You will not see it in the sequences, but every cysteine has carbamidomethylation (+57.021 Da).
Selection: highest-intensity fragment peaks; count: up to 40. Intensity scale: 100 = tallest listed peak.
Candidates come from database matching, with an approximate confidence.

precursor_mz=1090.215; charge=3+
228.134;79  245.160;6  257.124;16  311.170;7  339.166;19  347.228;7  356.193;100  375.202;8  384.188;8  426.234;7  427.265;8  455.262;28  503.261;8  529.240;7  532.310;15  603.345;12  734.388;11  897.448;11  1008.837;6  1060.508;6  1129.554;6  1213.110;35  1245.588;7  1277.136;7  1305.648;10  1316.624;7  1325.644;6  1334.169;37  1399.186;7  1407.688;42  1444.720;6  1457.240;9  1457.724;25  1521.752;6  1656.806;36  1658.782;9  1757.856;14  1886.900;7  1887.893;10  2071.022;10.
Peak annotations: b2 228.134, internal QQ 257.124, b3-NH3 339.166, y3 347.228, b3 356.193, internal QVF 375.202, internal PASVA 426.234, a4 427.265, b4 455.262, internal QQVF 503.261, y5 532.310, y6 603.345, y7 734.388, y8 897.448, y9 1060.508, y23(2+) 1213.110, y11 1245.588, y25(2+) 1277.136, y26(2+) 1305.648, y12 1316.624, y27-NH3(2+) 1325.644, y27(2+) 1334.169, y28-NH3(2+) 1399.186, y28(2+) 1407.688, y13 1444.720, y29(2+) 1457.240, y15 1656.806, y16 1757.856, y17 1886.900, y17 isotope 1887.893, y19 2071.022
Suggested sequence: VQQVFGGGAPASVALETPDKANAYYMAGQSLK (confidence 99%)
Chemical formula: C145H226N38O46S
Calculated mass: 3267.6234 Da
Matched intensity: 88%
Backbone bonds with an ion: 20 of 31
Observed mass: 3267.623 Da

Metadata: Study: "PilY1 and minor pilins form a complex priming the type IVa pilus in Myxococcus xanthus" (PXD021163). The sample comes from Myxococcus xanthus DK 1622. Experimental condition: strain: DK1622 derivative. Digestion protease: trypsin. Recorded on Q Exactive.